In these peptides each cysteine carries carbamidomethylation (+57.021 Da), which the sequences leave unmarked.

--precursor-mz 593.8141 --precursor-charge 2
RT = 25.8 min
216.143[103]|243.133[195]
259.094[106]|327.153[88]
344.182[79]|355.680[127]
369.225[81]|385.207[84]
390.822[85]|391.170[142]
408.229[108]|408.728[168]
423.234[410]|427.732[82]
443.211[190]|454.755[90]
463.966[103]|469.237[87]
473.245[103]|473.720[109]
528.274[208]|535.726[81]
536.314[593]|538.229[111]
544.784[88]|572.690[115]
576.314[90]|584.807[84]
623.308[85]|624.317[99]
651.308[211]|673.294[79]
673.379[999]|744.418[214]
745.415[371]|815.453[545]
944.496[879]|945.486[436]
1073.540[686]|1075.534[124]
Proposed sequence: LEEAAHIFTR (99%)
Modified residues: none
Mass error: -0.5 ppm
Explained intensity: 64%
Species: Caulobacter vibrioides
Precursor neutral mass: 1185.614 Da
Peak annotations: b2 (243.133) | internal EE (259.094) | a3 (344.182) | y7²⁺ (408.229) | y3 (423.234) | b4 (443.211) | y9-H2O²⁺ (528.274) | y4 (536.314) | precursor-H2O²⁺ (584.807) | b6 (651.308) | y5 (673.379) | y6 (744.418) | y7 (815.453) | y8 (944.496) | y9 (1073.540)

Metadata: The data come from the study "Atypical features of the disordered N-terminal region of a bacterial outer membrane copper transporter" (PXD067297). The sample was sourced from Caulobacter vibrioides NA1000. Recorded for this sample: strain: NA1000; medium: PYE. For digestion, trypsin was used. The experiment used timsTOF Pro as its mass spectrometer.